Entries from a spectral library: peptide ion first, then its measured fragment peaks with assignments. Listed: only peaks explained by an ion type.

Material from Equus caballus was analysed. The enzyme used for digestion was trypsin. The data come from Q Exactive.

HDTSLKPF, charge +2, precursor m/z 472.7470
m/z: 110.072; I: 1.00; id: imm(H)
m/z: 120.081; I: 0.13; id: imm(F)
m/z: 253.094; I: 0.41; id: b2
m/z: 263.140; I: 0.61; id: y2
m/z: 286.104; I: 0.10; id: int DTS-H2O
m/z: 304.115; I: 0.03; id: int DTS
m/z: 354.141; I: 0.08; id: b3
m/z: 423.164; I: 0.09; id: b4-H2O
m/z: 441.174; I: 0.09; id: b4
m/z: 526.263; I: 0.08; id: a5
m/z: 536.247; I: 0.07; id: b5-H2O
m/z: 554.257; I: 0.04; id: b5
Assignment confidence: 0.95

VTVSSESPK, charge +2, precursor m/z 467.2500
m/z: 102.056; I: 0.29; id: imm(E)
m/z: 129.103; I: 0.68; id: y1-H2O
m/z: 130.087; I: 0.34; id: y1-NH3
m/z: 147.113; I: 0.34; id: y1
m/z: 173.129; I: 1.00; id: a2
m/z: 183.113; I: 0.26; id: b2-H2O
m/z: 201.124; I: 0.38; id: b2
m/z: 226.155; I: 0.20; id: y2-H2O
m/z: 244.166; I: 0.80; id: y2
m/z: 331.199; I: 0.38; id: y3
m/z: 547.273; I: 0.17; id: y5
m/z: 634.306; I: 0.45; id: y6
m/z: 733.375; I: 0.33; id: y7
Assignment confidence: 0.99